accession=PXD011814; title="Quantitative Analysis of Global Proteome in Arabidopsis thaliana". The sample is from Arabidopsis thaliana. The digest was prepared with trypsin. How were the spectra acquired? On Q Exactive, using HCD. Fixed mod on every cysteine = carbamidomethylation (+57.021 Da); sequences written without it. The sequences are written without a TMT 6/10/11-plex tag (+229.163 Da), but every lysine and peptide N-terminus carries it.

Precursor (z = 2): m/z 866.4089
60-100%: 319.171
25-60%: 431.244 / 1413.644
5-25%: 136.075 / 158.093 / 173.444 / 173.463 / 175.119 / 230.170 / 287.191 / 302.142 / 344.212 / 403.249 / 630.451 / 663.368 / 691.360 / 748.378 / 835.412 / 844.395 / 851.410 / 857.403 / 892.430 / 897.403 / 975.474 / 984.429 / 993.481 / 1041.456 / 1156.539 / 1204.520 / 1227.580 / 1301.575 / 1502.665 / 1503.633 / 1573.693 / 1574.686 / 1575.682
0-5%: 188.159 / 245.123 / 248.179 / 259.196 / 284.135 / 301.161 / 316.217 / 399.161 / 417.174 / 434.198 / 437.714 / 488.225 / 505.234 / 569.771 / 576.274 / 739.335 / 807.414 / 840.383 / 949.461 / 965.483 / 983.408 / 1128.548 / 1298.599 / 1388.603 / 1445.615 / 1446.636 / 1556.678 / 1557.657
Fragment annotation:
175.119: y1 +R
319.171: y3 +GS
434.198: y4 +D
505.234: y5 +A
576.274: y6 +A
739.335: y7 +Y
840.383: y8 +T
897.403: y9 +G
984.429: y10 +S
1041.456: y11 +G
1204.520: y12 +Y
1301.575: y13 +P
1388.603: y14 +S
1445.615: y15 +G
287.191: b1 +G
344.212: b2 +G
431.244: b3 +S
691.360: b5 +PY
748.378: b6 +G
835.412: b7 +S
892.430: b8 +G
993.481: b9 +T
1156.539: b10 +Y
1227.580: b11 +A
1413.644: b13 +AD
158.093: y1-NH3
245.123: y2-NH3
301.161: y3-H2O
302.142: y3-NH3
417.174: y4-NH3
975.474: b9-H2O
259.196: a1
316.217: a2
403.249: a3
663.368: a5
807.414: a7
965.483: a9
1128.548: a10
857.403: precursor-H2O²⁺
136.075: imm Y
230.170: whole tag
First choice: GGSPYGSGTYAADGSR
Confidence: almost certain
Modifications: only the fixed ones
Calculated monoisotopic mass: 1730.8063 Da
Share of listed intensity explained: 77%
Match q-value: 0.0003
Precursor neutral mass: 1730.803 Da
Order not fixed by the main ion series: G14-S15